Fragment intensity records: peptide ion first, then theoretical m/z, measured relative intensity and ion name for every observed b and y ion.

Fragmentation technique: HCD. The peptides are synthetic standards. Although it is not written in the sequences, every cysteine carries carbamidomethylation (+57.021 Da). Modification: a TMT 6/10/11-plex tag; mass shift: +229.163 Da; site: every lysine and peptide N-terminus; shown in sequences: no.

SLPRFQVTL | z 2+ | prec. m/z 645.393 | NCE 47
132.102 7 y1
233.150 12 y2
317.202 50 b1
342.224 20 b4(2+)
415.758 3 b5(2+)
430.286 100 b2
479.787 8 b6(2+)
527.339 2 b3
529.321 3 b7(2+)
830.509 7 b5
860.499 13 y7
958.567 4 b6
973.583 5 y8

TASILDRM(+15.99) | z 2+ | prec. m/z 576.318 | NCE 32
166.053 13 y1
322.154 30 y2
331.218 15 b1
402.255 11 b2
489.287 22 b3
493.795 59 b7(2+)
550.265 3 y4
602.371 54 b4
663.349 2 y5
715.455 39 b5
750.381 5 y6
821.419 10 y7
830.482 100 b6
986.583 2 b7

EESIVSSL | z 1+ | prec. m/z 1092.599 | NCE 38
359.213 27 b1
488.255 47 b2
575.287 100 b3
688.371 51 b4
787.440 24 b5
874.472 9 b6
961.504 2 b7

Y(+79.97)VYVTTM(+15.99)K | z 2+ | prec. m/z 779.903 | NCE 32
376.276 68 y1
473.200 100 b1
523.311 15 y2
572.268 63 b2
624.359 19 y3
725.406 52 y4
735.332 73 b3
824.475 12 y5
834.400 79 b4
935.448 17 b5
987.538 19 y6
1036.495 4 b6
1086.607 10 y7
1183.531 4 b7

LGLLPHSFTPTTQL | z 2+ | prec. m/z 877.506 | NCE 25
260.160 7 y2
343.254 7 b1
361.208 10 y3
400.276 2 b2
462.256 1 y4
474.297 8 b7(2+)
513.360 12 b3
547.832 8 b8(2+)
559.309 100 y5
598.355 43 b9(2+)
626.444 53 b4
646.882 4 b10(2+)
660.356 19 y6
697.406 19 b11(2+)
723.497 2 b5
747.930 21 b12(2+)
807.425 2 y7
811.959 48 b13(2+)
860.556 18 b6
894.457 3 y8
947.588 8 b7
1031.516 1 y9
1094.656 13 b8
1128.568 12 y10
1195.704 39 b9
1241.652 1 y11
1393.804 2 b11
1411.758 1 y13
1494.852 1 b12

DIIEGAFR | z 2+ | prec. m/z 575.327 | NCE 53
175.119 45 y1
322.187 5 y2
345.197 100 b1
393.224 2 y3
450.246 14 y4
458.281 46 b2
571.365 16 b3
579.289 2 y5
692.373 1 y6
700.408 8 b4
757.429 6 b5
805.457 3 y7

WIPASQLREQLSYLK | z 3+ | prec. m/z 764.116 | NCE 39
376.276 44 y1
416.250 100 b1
489.360 21 y2
529.334 54 b2
591.353 2 b8(2+)
626.386 1 b3
633.374 2 y8(2+)
652.423 11 y3
655.875 1 b9(2+)
689.916 1 y9(2+)
697.423 10 b4
719.904 2 b10(2+)
739.455 22 y4
784.456 10 b5
797.462 2 y11(2+)
819.962 2 b12(2+)
852.539 9 y5
881.507 32 y13(2+)
901.494 2 b13(2+)
912.514 8 b6
938.049 11 y14(2+)
980.598 5 y6
1025.598 4 b7
1109.640 8 y7
1762.006 7 y13

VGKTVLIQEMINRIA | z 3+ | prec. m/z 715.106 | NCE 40
203.139 7 y2
329.239 25 b1
359.240 7 y3
372.263 10 b3(2+)
386.260 6 b2
422.786 43 b4(2+)
472.321 88 b5(2+)
528.863 100 b6(2+)
585.405 55 b7(2+)
649.434 50 b8(2+)
713.955 81 b9(2+)
717.408 29 y6
779.476 24 b10(2+)
846.450 23 y7
879.529 7 y13(2+)
908.040 20 y14(2+)
943.634 6 b5
974.509 32 y8
1056.718 5 b6
1087.593 21 y9
1200.677 25 y10
1299.745 8 y11
1400.793 8 y12

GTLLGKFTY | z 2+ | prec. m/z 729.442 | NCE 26
287.192 8 b1
388.239 16 b2
501.323 26 b3
514.847 41 b6(2+)
588.381 61 b7(2+)
614.407 32 b4
638.905 100 b8(2+)
671.429 7 b5
787.455 6 y4
844.477 41 y5
957.561 21 y6
1070.645 11 y7
1171.692 9 y8

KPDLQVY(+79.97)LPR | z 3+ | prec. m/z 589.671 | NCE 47
175.119 31 y1
272.172 32 y2
294.218 13 b1(2+)
342.744 2 b2(2+)
385.256 9 y3
400.258 100 b3(2+)
456.800 19 b4(2+)
520.829 70 b5(2+)
570.363 18 b6(2+)
587.428 14 b1
628.285 10 y4
691.878 4 b7(2+)
727.354 10 y5
799.508 8 b3
912.592 3 b4
968.497 15 y7
1040.651 3 b5
1083.523 4 y8
1180.576 12 y9